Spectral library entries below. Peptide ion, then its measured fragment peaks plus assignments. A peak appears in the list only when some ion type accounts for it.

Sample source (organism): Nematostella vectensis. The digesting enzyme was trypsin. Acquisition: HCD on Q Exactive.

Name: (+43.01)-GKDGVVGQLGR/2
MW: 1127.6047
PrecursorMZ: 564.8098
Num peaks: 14
84.045 16 imm. Q-NH3
84.081 38 imm. K-NH3
86.097 100 imm. L/I
101.071 14 imm. Q
158.092 8 y1-NH3
175.119 19 y1
229.130 6 b2
344.156 13 b3
514.796 9 y10++
530.304 23 y5
556.297 12 p-NH3++
629.374 28 y6
785.466 15 y8
900.490 17 y9
Assignment confidence: 85%

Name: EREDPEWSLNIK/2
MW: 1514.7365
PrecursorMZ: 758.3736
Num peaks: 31
129.102 44 y1-H2O
130.086 29 y1-NH3
147.113 52 y1
159.092 11 imm. W
200.139 11 internal LN-CO
201.123 13 internal SL
228.133 18 internal LN
260.197 23 y2
286.152 9 b2
315.166 10 internal SLN
357.213 18 y3-NH3
374.242 27 y3
487.324 9 y4
512.211 12 b4-H2O
515.218 10 b8++
530.221 100 b4
562.749 5 b9-H2O++
574.357 5 y5
693.857 12 y11++
749.375 23 p-H2O++
749.866 31 p-NH3++
756.311 20 b6
942.386 18 b7
986.528 38 y8
1011.417 15 b8-H2O
1029.424 19 b8
1114.513 11 a9
1142.505 20 b9
1256.563 30 b10
1341.639 10 a11
1369.622 10 b11
Assignment confidence: 99%